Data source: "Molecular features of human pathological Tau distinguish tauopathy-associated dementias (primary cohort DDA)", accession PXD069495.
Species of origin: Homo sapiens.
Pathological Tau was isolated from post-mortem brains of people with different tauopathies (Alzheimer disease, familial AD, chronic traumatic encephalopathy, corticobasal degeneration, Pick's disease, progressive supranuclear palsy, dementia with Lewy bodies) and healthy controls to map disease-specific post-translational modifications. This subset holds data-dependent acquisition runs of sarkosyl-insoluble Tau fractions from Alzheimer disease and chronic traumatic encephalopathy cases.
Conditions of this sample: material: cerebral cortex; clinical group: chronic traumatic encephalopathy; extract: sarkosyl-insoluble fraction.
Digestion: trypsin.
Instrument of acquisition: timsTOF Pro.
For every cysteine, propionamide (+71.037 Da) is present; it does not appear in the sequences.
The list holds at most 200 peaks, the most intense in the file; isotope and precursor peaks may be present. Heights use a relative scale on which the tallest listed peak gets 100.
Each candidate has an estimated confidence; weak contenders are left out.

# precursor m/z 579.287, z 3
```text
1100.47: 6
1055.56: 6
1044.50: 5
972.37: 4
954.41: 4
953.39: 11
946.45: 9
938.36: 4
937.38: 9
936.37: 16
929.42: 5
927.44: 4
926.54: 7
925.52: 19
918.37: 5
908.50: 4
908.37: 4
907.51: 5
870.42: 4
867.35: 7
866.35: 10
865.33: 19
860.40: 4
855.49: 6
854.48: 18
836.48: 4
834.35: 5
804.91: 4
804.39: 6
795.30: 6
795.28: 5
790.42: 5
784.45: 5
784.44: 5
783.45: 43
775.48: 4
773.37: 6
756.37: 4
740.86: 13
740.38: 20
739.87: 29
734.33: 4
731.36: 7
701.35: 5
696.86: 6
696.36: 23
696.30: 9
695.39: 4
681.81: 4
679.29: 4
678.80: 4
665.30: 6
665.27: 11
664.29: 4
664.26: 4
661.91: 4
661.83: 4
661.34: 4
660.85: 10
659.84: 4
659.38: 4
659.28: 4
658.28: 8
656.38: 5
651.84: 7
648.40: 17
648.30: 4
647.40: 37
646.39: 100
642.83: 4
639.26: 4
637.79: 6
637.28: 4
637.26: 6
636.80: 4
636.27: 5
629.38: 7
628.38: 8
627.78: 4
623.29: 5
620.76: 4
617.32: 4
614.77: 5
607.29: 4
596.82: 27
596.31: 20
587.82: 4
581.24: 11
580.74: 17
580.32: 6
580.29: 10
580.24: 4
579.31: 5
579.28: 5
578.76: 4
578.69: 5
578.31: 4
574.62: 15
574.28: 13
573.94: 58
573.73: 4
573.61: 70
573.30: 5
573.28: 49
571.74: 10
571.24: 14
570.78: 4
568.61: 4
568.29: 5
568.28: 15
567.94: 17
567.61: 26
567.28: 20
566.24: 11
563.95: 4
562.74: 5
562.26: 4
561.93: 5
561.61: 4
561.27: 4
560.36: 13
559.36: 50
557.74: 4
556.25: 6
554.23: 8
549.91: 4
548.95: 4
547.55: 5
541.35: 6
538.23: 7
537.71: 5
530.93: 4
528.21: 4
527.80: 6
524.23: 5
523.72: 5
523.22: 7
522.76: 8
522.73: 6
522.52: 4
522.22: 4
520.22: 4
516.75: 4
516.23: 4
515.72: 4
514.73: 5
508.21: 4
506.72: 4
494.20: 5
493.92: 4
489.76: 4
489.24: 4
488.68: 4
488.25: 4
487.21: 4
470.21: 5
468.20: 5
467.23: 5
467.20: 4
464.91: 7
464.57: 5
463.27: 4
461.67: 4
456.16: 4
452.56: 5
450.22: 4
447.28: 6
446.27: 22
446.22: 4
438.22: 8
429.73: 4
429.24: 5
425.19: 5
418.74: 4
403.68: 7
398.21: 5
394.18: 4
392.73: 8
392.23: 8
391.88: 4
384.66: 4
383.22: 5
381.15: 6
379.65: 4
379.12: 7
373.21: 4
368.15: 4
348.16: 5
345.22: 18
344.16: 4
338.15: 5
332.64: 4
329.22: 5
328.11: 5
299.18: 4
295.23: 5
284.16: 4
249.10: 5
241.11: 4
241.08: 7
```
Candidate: QESAEHEAAHSLTLGR
How sure: high, 99%
Could also be: none
Theoretical neutral mass: 1734.8285 Da; Intensity explained: 51%; Backbone bonds with an ion: 12 of 15; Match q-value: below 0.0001; Source protein: Spectrin beta chain, non-erythrocytic 4 (SPTBN4, Q9H254); Position in protein: 2270-2285; Organism: Homo sapiens
Explained peaks: {"345.22": "y3", "446.27": "y4", "559.36": "y5", "646.39": "y6", "783.45": "y7", "392.23": "y7²⁺", "854.48": "y8", "925.52": "y9", "463.27": "y9²⁺", "596.31": "y11²⁺", "660.85": "y12²⁺", "696.36": "y13²⁺", "464.57": "y13³⁺", "739.87": "y14²⁺", "804.39": "y15²⁺", "953.39": "b9", "429.24": "y4-NH3", "541.35": "y5-H2O", "628.38": "y6-H2O", "383.22": "y7-H2O²⁺", "836.48": "y8-H2O", "418.74": "y8-H2O²⁺", "907.51": "y9-H2O", "908.50": "y9-NH3", "651.84": "y12-H2O²⁺", "731.36": "y14-NH3²⁺", "241.08": "b2-NH3", "328.11": "b3-NH3", "664.26": "b6-H2O", "332.64": "b6-H2O²⁺", "865.33": "b8-NH3", "936.37": "b9-NH3", "468.20": "b9-H2O²⁺", "636.80": "b12-H2O²⁺", "573.28": "precursor-H2O³⁺", "573.61": "precursor-NH3³⁺", "392.73": "y7²⁺ 13C", "447.28": "y4 13C", "560.36": "y5 13C", "573.94": "precursor-NH3³⁺ 13C", "574.28": "precursor-NH3³⁺ 13C2", "574.62": "precursor-NH3³⁺ 13C3", "596.82": "y11²⁺ 13C", "629.38": "y6-H2O 13C", "647.40": "y6 13C", "648.40": "y6 13C2", "696.86": "y13²⁺ 13C", "740.38": "y14²⁺ 13C", "784.45": "y7 13C", "937.38": "b9-NH3 13C"}